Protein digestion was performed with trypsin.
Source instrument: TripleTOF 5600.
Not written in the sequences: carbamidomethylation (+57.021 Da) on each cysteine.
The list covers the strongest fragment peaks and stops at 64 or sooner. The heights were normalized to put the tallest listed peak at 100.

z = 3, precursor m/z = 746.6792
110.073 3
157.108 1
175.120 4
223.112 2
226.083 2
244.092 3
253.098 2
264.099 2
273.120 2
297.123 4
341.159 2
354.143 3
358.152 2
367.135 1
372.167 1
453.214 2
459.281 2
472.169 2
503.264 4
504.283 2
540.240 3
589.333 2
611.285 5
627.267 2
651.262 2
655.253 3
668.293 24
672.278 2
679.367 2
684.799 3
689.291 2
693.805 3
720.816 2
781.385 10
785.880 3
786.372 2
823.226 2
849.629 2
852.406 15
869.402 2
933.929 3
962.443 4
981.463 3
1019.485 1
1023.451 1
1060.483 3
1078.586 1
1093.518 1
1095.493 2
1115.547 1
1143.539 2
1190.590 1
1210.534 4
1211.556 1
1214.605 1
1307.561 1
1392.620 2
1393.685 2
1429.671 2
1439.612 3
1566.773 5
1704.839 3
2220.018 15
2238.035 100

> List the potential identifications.
ENAGYHSLRDNEAIGASYDR
Posterior probability: 0.99

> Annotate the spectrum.
668.293 → y6
852.406 → y8
781.385 → y7
1566.773 → y14
611.285 → y5
297.123 → b3-H2O
1210.534 → y11
175.120 → y1
962.443 → y17^2
693.805 → b12^2
933.929 → y16^2
354.143 → b4-H2O
1439.612 → b13-H2O
684.799 → b12-H2O^2
540.240 → y4
785.880 → b14^2
110.073 → imm. H
244.092 → b2
655.253 → b6-NH3
981.463 → y9
672.278 → b6
226.083 → b2-H2O
273.120 → y2-NH3
651.262 → y6-NH3
358.152 → int(GYH)
1095.493 → y10
453.214 → y3
1143.539 → b10
720.816 → b13-NH3^2
157.108 → y1-H2O
1023.451 → b19-H2O^2

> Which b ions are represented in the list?
b2, b6, b10, b12 and b14.